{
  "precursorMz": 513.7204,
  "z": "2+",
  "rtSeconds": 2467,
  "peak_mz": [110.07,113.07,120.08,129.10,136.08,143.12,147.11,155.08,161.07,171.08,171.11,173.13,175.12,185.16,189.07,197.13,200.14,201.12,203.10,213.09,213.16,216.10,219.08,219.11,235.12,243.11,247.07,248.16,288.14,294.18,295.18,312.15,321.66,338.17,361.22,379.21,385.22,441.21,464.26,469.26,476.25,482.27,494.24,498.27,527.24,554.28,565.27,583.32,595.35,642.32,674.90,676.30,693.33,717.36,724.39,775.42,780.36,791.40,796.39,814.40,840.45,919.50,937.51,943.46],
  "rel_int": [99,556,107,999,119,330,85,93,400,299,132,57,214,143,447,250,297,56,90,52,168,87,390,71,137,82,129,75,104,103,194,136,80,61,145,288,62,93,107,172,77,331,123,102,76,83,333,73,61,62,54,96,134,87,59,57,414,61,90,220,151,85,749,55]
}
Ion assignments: 780.36: y7; 219.08: a2; 565.27: y5; 379.21: y3; 175.12: y1; 693.33: y6; 247.07: b2; 494.24: y4; 120.08: imm F; 676.30: y6-NH3
Interpretation: DMSQADFGR
Certainty: 0.99
PTMs: none | Elemental formula: C41H63N13O16S | Monoisotopic mass: 1025.4236 Da | Mass error: +2.5 ppm | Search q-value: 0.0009 | Observed mass: 1025.426 Da
Probable second peptide in the scan: GMVLAKPGSITPHTK, charge 3, m/z 512.96; its peaks: 147.11: y1; 189.07: b2; 248.16: y2; 288.14: b3; 385.22: y3; 482.27: y4; 583.32: y5; 840.45: y8; 937.51: y9

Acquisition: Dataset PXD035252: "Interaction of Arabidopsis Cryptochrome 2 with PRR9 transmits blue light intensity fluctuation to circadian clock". Biological source: Arabidopsis thaliana. Two-week-old PRR9:PRR9-GFP seedlings, 5 h blue light; GFP-Trap immunoprecipitation, on-bead trypsin digestion; 20 cm EASY-Spray C18 nanoLC, 75 min gradient; Orbitrap Fusion Lumos DDA with HCD; Proteome Discoverer 2.4 with phosphorylation as variable modification. Proteins were cut into peptides with trypsin. Acquired on Orbitrap Fusion Lumos with HCD.